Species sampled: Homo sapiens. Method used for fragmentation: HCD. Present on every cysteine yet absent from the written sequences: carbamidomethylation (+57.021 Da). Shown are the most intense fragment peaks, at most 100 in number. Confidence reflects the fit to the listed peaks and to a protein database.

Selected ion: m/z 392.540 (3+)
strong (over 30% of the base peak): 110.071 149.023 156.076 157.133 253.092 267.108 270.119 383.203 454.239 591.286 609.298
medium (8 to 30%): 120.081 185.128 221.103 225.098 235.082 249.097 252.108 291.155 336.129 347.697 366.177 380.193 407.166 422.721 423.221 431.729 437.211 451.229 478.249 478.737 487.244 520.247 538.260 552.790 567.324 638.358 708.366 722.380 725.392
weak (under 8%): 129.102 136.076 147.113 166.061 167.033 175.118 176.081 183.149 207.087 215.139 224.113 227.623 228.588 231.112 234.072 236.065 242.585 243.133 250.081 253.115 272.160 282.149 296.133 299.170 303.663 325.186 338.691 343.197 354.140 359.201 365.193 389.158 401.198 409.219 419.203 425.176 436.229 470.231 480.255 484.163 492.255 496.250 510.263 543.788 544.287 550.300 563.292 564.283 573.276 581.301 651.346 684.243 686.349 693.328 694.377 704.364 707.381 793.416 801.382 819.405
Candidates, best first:
1. ALEHSALAINH [fairly high, 90%]
Modified residues: none
Elemental formula: C51H82N16O16
Share of listed intensity explained: 77%
Bond coverage: 10 of 10
Measured neutral mass: 1174.598 Da
Order not shown by the fragments: none
Fragment matches:
  110.071 H immonium
  156.076 y1
  157.133 a2
  185.128 b2
  207.087 internal-HS-18
  215.139 internal-LE-28
  225.098 internal-HS
  227.623 y4(2+)
  243.133 internal-LE
  249.097 internal-EH-18
  252.108 y2-18
  253.092 y2-17
  267.108 internal-EH
  270.119 y2
  272.160 internal-SAL
  296.133 internal-HSA
  299.170 internal-AIN
  336.129 internal-EHS-18
  343.197 internal-SALA
  354.140 internal-EHS
  365.193 y3-18
  366.177 y3-17
  380.193 internal-LEH
  383.203 y3
  409.219 internal-HSAL
  422.721 y8-18(2+)
  423.221 y8-18(2+) 13C
  425.176 internal-EHSA
  431.729 y8(2+)
  436.229 y4-18
  437.211 y4-17
  451.229 b4
  454.239 y4
  487.244 y9-18(2+)
  496.250 y9(2+)
  510.263 a5
  520.247 b5-18
  538.260 b5
  543.788 y10-18(2+)
  550.300 y5-17
  552.790 y10(2+)
  567.324 y5
  581.301 a6
  591.286 b6-18
  609.298 b6
  638.358 y6
  704.364 b7-18
  707.381 y7-18
  708.366 y7-17
  722.380 b7
  725.392 y7
  793.416 b8